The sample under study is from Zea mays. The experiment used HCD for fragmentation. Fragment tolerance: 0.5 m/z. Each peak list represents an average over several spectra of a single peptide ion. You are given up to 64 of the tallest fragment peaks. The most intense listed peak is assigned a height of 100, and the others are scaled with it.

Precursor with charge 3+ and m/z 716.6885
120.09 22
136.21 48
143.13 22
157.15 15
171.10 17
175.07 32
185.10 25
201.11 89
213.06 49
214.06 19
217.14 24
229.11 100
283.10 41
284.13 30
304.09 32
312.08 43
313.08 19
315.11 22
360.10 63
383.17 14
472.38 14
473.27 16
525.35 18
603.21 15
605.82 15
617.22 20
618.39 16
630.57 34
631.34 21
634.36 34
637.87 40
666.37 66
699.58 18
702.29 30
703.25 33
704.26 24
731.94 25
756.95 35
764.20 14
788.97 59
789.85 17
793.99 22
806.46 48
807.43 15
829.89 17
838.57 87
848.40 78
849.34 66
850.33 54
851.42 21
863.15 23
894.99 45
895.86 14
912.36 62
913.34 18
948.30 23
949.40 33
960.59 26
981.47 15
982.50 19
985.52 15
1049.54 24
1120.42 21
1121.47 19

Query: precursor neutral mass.
That works out to 2147.044 Da: (m/z − 1.00728) × 3.

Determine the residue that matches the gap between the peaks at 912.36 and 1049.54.
For a gap of 137.18, the match is histidine (H), with residue mass 137.06.

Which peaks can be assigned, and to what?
{"157.15": "y1-H2O", "175.07": "y1", "201.11": "a2", "229.11": "b2", "360.10": "b3", "473.27": "b4", "525.35": "y9 2+", "637.87": "y11 2+", "666.37": "y12 2+", "731.94": "y13 2+", "788.97": "y14 2+", "838.57": "y15 2+", "894.99": "y16 2+", "912.36": "y8", "913.34": "y8 isotope", "960.59": "y17 2+", "1049.54": "y9"}

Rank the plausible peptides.
1. DLMIVNMGPQHPSM[Oxidation]HGVLR, probability 0.99

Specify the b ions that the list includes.
b2, b3 and b4.

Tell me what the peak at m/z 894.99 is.
The peak at m/z 894.99 is assigned to y16 2+, which represents the last 16 residues (IVNMGPQHPSMHGVLR), charge 2+.

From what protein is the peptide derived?
NAD(P)H-quinone oxidoreductase subunit H, chloroplastic (ndhH, P25709), residues 9 to 27.